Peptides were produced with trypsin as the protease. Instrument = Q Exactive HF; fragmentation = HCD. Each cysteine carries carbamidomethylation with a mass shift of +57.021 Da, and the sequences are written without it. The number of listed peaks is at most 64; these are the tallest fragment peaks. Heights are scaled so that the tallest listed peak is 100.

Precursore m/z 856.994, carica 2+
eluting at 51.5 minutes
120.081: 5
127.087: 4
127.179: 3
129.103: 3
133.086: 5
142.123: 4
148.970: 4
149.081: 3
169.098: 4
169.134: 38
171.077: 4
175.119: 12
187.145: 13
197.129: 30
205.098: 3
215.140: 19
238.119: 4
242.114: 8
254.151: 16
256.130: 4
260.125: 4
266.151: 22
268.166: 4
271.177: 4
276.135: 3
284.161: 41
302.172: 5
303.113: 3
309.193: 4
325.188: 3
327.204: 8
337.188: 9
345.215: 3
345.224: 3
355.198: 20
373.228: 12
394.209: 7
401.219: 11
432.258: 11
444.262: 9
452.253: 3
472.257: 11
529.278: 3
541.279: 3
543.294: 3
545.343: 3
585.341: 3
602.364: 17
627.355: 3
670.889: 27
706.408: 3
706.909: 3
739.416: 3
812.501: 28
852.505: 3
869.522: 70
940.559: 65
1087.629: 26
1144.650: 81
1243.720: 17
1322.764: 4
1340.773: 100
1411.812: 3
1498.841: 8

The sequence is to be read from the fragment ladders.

From precursor m/z 856.994 and charge 2+, the neutral mass comes to 1711.973 Da.

y ions: C-terminus first, starting mass water plus a proton (19.018):
y1 175.119: +156.101 = R
y3 345.224: +170.105 = maybe A + V, or G + L/I; order not shown
y4 432.258: +87.034 = S
y5 545.343: +113.085 = L/I
y6 602.364: +57.021 = G
y8 812.501: +210.137 = maybe L/I + P; order not shown
y9 869.522: +57.021 = G
y10 940.559: +71.037 = A
y11 1087.629: +147.070 = F
y12 1144.650: +57.021 = G
y13 1243.720: +99.070 = V
y14 1340.773: +97.053 = P
y15 1411.812: +71.039 = A
y16 1498.841: +87.029 = S
The gap from the last y ion to the whole peptide (MH+) is 214.14, which corresponds to maybe L/I + T; order not shown

Beginning at a proton (1.007), read the b ions from the N-terminus:
b2 215.140: +214.133 = maybe L/I + T; order not shown
b3 302.172: +87.032 = S

Reading, N- to C-terminus: <gap 214.133>SAPVGFAG<gap 210.137>GLS<gap 170.105>R (unresolved stretches are given as masses). I and L are not distinguished.

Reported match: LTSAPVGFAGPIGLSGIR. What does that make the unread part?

214.133 Da is LT, whose residues add up to 214.132.
210.137 Da is PI, whose residues add up to 210.137.
170.105 Da is GI, whose residues add up to 170.106.
Peptide mass: 1711.962 Da (calculated).

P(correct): 99%
Ion assignments: 175.119 (y1+); 345.224 (y3+); 432.258 (y4+); 545.343 (y5+); 602.364 (y6+); 812.501 (y8+); 869.522 (y9+); 940.559 (y10+); 1087.629 (y11+); 1144.650 (y12+); 1243.720 (y13+); 1340.773 (y14+); 670.889 (y14++); 1411.812 (y15+); 706.408 (y15++); 1498.841 (y16+); 215.140 (b2+); 302.172 (b3+); 271.177 (y2-NH3+); 585.341 (y6-NH3+); 1322.764 (y14-H2O+); 197.129 (b2-H2O+); 284.161 (b3-H2O+); 355.198 (b4-H2O+); 452.253 (b5-H2O+); 187.145 (a2+); 169.098 (int. AP); 205.098 (int. GF); 238.119 (int. SAP-H2O); 242.114 (int. TSA-H2O); 254.151 (int. PVG); 256.130 (int. SAP); 260.125 (int. TSA); 268.166 (int. APV); 276.135 (int. GFA); 325.188 (int. APVG); 401.219 (int. PVGF); 472.257 (int. PVGFA); 529.278 (int. PVGFAG); 120.081 (imm F); 706.909 (y15++ M+1)